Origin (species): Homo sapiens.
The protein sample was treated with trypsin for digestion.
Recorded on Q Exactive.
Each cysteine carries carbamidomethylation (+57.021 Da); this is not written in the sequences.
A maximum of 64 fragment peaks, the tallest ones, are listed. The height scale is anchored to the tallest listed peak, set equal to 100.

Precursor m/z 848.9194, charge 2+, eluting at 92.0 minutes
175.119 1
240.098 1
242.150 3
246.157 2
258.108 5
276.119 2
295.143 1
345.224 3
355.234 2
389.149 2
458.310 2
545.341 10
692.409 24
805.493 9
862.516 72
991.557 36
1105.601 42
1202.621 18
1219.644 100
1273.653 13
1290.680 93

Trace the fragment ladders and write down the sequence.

The neutral mass calculated from the precursor m/z 848.9194 and charge 2+ is 1695.824 Da.

The y-ion series, read from the C-terminus, with a start of 19.018 (water plus a proton):
y1 175.119: +156.101 = R
y2 246.157: +71.038 = A
y3 345.224: +99.067 = V
y4 458.310: +113.086 = L/I
y5 545.341: +87.031 = S
y6 692.409: +147.068 = F
y7 805.493: +113.084 = L/I
y8 862.516: +57.023 = G
y9 991.557: +129.041 = E
y10 1105.601: +114.044 = N
y11 1219.644: +114.043 = N
y12 1290.680: +71.036 = A
The gap from the last y ion to the whole peptide (MH+) is 406.15, which corresponds to a gap (residues unknown)

Together the steps give [406.15]ANNEGLFSLVAR, with each open stretch written as its mass. L is written for L/I.

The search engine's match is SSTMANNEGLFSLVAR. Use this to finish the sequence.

The gap of 406.15 is SSTM, calculated 406.152.
Calculated mass 1695.825 Da; observed 1695.824 Da.

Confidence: 99%
Interpreted peaks: {"1219.64": "y11", "1290.68": "y12", "862.52": "y8", "1105.60": "y10", "991.56": "y9", "692.41": "y6", "1202.62": "y11-NH3", "1273.65": "y12-NH3", "545.34": "y5", "805.49": "y7", "258.11": "b3-H2O", "345.22": "y3", "458.31": "y4", "276.12": "b3", "246.16": "y2", "389.15": "b4-H2O", "175.12": "y1"}